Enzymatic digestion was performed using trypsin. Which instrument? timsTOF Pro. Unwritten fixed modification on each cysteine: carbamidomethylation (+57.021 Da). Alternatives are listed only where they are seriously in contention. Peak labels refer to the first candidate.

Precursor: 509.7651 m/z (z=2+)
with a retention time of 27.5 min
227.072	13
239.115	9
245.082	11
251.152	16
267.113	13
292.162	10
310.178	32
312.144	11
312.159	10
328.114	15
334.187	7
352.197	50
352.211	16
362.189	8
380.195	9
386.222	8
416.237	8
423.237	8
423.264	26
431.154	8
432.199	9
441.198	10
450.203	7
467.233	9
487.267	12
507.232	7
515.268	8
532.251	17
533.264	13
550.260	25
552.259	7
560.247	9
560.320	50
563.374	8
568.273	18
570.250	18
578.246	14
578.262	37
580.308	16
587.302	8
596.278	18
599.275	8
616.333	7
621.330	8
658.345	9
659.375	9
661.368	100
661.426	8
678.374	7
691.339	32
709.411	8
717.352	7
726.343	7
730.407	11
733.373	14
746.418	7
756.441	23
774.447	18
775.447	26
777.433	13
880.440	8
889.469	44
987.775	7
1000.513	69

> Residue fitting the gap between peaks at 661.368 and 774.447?
The gap amounts to 113.079; the matching residue is leucine or isoleucine (L/I) at residue mass 113.084.

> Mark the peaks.
310.178  y2 +YK
423.264  y3 +L
560.320  y4 +H
661.368  y5 +T
774.447  y6 +I
889.469  y7 +D
245.082  b2 +ED
596.278  b5 +ITH
756.441  y6-H2O
441.198  b4-H2O
578.262  b5-H2O
691.339  b6-H2O
568.273  a5
334.187  ITH-H2O internal
352.197  ITH internal

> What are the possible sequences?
{"EDITHLYK": 0.98}

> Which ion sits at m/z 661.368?
m/z 661.368 corresponds to y5, i.e. the last 5 residues (THLYK), charge 1+.

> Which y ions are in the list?
y2, y3, y4, y5, y6 and y7.

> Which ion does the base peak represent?
m/z 661.368 is identified as y5, representing the last 5 residues (THLYK), charge 1+.